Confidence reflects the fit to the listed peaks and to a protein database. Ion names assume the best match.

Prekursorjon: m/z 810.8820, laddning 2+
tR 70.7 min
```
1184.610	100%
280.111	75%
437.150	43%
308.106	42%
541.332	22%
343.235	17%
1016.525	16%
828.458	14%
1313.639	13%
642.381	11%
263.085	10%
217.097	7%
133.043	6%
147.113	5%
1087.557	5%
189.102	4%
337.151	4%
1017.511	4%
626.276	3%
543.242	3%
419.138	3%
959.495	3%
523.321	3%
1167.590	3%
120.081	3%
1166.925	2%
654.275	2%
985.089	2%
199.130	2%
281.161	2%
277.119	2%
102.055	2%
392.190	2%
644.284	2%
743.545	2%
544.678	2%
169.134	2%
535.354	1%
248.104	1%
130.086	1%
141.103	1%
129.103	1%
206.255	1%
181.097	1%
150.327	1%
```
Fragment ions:
1184.610 → y11
280.111 → a2
437.150 → b3
308.106 → b2
541.332 → y5
343.235 → y3
1016.525 → y9
828.458 → y7
1313.639 → y12
642.381 → y6
133.043 → a1
147.113 → y1
1087.557 → y10
419.138 → b3-H2O
959.495 → y8
523.321 → y5-H2O
1167.590 → y11-NH3
120.081 → imm F
277.119 → int. FE
102.055 → imm E
644.284 → int. PAGMWT
130.086 → y1-NH3
129.103 → y1-H2O
Suggested sequence: C[+57.0215]FEPAGMWTPTPVK
Probability correct: 99%
PTMs: carbamidomethylation on C1 | Formula: C74H109N17O20S2 | Calculated monoisotopic mass: 1619.7476 Da | Precursor error: +1.1 ppm | Explained intensity: 86% | Bond coverage: 10 of 13 | From protein: MIP05510p (CG12973, Q9VP43) | Organism: Drosophila melanogaster | Observed mass: 1619.749 Da

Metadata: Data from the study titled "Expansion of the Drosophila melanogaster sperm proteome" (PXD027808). The sample derives from Drosophila melanogaster. Experimental condition: strain: w1118; material: sperm from seminal vesicles; time: 7 days old; medium: cornmeal medium. The digesting enzyme was trypsin. Data were collected on Q Exactive.